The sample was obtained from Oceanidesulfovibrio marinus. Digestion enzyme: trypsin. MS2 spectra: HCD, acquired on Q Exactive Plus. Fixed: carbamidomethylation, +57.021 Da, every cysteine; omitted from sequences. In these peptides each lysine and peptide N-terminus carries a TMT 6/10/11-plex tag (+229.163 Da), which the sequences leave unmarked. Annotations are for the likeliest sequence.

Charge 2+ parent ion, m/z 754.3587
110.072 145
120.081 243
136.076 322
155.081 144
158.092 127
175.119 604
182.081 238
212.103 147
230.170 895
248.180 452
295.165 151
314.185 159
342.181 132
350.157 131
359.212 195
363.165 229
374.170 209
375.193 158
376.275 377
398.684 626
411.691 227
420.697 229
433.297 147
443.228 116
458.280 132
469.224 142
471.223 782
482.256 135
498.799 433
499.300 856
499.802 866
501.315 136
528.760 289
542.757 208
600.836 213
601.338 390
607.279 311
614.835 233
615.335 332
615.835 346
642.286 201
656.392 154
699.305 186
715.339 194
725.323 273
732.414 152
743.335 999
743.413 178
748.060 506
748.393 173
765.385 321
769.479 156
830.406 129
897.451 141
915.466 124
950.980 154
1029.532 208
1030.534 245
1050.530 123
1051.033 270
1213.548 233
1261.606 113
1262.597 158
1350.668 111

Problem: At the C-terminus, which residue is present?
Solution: Y (tyrosine).

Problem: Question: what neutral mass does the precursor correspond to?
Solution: 1506.703 Da, where the mass equals 2 times (m/z − 1.00728).

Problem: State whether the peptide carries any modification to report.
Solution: No, none.

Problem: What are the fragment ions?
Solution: [(182.08, "y(1)"), (295.17, "y(2)"), (765.39, "y(6)"), (482.26, "b(2)"), (642.29, "b(3)"), (743.34, "b(4)"), (420.70, "b(5)(2+)"), (469.22, "b(6)(2+)"), (542.76, "b(7)(2+)"), (1213.55, "b(8)"), (607.28, "b(8)(2+)"), (725.32, "b(4)-18"), (411.69, "b(5)-18(2+)"), (715.34, "a(4)"), (342.18, "int(PPF)"), (374.17, "int(PFE)"), (443.23, "int(TPPF)"), (471.22, "int(PPFE)"), (110.07, "imm(H)"), (120.08, "imm(F)"), (136.08, "imm(Y)"), (230.17, "intact tag")]

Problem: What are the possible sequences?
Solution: {"HDCTPPFEIY": "almost certain, 99%"}